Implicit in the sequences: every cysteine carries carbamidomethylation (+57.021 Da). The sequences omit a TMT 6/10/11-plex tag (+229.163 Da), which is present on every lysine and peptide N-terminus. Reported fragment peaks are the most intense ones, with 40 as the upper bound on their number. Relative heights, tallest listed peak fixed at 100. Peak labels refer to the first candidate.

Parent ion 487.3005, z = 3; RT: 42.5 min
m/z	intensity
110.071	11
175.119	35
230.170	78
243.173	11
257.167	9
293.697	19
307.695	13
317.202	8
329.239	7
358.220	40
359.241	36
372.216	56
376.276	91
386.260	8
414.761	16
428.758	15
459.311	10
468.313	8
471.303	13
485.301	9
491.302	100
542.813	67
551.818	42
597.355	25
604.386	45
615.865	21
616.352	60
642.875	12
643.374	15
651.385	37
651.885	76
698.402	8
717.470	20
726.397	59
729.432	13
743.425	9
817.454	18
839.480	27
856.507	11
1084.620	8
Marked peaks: intact tag 230.17; b2²⁺ 243.17; b3²⁺ 307.70; b1 329.24; y4²⁺ 359.24; b4²⁺ 372.22; y1 376.28; b5²⁺ 428.76; b2-NH3 468.31; b6²⁺ 485.30; y2 491.30; b7²⁺ 542.81; b3-NH3 597.36; y3 604.39; y4 717.47; b4-NH3 726.40; b4 743.43; b5-NH3 839.48; b5 856.51; b7 1084.62
Shortlist:
#1 VREELIDK - secure, 99%
PTMs: only the fixed ones
Theoretical neutral mass: 1458.8812 Da
Mass error: -1.0 ppm
Matched intensity: 60%
Cleavages seen: 7 of 7
Neutral mass: 1458.880 Da
Stretches of unproven order: none

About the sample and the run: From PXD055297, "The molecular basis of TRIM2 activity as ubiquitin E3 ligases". Species listed for the study: Homo sapiens and Mus musculus. Sample conditions: method: TMT isobaric labelling, high pH reversed-phase fractionation, nanoLC-MS/MS DDA; fraction: fraction 10. The protease used was trypsin. Fragmentation method: HCD.